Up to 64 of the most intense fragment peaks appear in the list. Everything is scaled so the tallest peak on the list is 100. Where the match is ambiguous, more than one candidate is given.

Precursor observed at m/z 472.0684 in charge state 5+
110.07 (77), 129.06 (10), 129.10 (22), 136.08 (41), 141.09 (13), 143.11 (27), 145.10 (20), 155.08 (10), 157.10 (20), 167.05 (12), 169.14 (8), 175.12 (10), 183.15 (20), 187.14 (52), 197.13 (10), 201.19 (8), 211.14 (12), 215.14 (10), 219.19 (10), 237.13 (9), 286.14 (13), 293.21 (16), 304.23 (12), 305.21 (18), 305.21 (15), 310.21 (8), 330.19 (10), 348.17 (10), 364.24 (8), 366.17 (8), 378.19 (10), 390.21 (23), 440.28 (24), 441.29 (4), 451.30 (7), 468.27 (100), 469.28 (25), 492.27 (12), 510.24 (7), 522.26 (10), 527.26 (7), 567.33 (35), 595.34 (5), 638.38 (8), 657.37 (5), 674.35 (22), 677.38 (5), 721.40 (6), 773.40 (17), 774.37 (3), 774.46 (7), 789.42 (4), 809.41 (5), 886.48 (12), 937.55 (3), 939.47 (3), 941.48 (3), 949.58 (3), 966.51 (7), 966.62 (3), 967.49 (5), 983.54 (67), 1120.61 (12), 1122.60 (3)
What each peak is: 175.12 (y1 +R), 390.21 (y3 +TN), 527.26 (y4 +H), 674.35 (y5 +F), 773.40 (y6 +V), 886.48 (y7 +L), 983.54 (y8 +P), 492.27 (y8^2+), 1120.61 (y9 +H), 468.27 (b1 +[iTRAQ8plex]-Y), 638.38 (b3 +VA), 510.24 (y4-17), 966.51 (y8-17), 440.28 (a1), 129.10 (int GV-28), 157.10 (int GV), 183.15 (int PL-28), 187.14 (int TL-28), 211.14 (int PL), 215.14 (int TL), 286.14 (int GVE), 310.21 (int PLV), 348.17 (int EVH-18), 366.17 (int EVH), 110.07 (immonium H), 136.08 (immonium Y), 305.21 (intact tag)
Assignment: [iTRAQ8plex]-YVATLGVEVHPLVFHTNR
Match probability: 99%
PTMs: an iTRAQ 8-plex tag on the N-terminus | Chemical formula: C102[13C]7H170N29[15N]O28 | Matched intensity: 64% | Species: Homo sapiens | Precursor neutral mass: 2355.306 Da

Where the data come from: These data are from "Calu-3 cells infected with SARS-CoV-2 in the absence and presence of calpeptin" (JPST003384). The sample derives from Homo sapiens. Sample details: strain: Calu-3; material: cells. The enzyme used for digestion was trypsin. The instrument was TripleTOF 5600.